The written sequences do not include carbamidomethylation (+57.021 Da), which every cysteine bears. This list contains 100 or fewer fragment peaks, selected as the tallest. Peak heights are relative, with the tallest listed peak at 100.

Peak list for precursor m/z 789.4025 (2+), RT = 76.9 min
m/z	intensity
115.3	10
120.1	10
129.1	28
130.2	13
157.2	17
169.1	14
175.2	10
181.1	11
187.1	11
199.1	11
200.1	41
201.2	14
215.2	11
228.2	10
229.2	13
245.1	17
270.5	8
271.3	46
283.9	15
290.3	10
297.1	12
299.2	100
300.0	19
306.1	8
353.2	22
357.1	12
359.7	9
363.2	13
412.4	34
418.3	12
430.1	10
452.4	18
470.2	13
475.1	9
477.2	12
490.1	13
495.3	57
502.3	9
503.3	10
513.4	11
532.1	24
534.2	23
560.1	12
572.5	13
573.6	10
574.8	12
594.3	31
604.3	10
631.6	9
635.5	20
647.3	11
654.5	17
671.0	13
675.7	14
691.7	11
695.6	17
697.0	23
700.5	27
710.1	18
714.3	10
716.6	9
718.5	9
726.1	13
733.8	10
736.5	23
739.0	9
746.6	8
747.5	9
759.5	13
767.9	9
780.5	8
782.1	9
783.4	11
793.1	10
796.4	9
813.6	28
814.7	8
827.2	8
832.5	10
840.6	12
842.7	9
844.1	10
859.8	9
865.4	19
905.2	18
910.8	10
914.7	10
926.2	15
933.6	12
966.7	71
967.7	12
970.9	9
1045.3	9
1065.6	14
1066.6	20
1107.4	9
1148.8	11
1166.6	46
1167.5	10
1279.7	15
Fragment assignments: y1 = 175.2, y2 = 306.1, y3 = 363.2, y4 = 477.2, y5 = 534.2, y6 = 635.5, y7 = 736.5, y8 = 865.4, y9 = 966.7, y10 = 1065.6, y11 = 1166.6, y12 = 1279.7, b2 = 200.1, b3 = 299.2, b4 = 412.4, b5 = 513.4, y1-18 = 157.2, b5-18 = 495.3, b6-18 = 594.3, a1 = 115.3, a3 = 271.3, y14^2+ or y7-18 = 718.5, precursor-18^2+ = 780.5, y9 iso1 = 967.7, y11 iso1 = 1167.5
Rank 1: [+43.0058]-VGVITVTETTGNGMR
Posterior probability: 0.85
Calculated monoisotopic mass: 1576.7879 Da | Matched intensity: 41% | Bonds covered: 13 of 14 | Taxon: Methylorubrum extorquens | Residues whose order the peaks leave open: V1-G2

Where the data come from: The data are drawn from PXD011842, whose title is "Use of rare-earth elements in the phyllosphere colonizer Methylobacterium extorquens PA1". The analysed material came from Methylorubrum extorquens PA1. The sample: strain: PA1; material: bacterial cells. Proteolysis: trypsin. These are HCD spectra acquired on Orbitrap Fusion. Fragment m/z values are accurate only to about 0.5.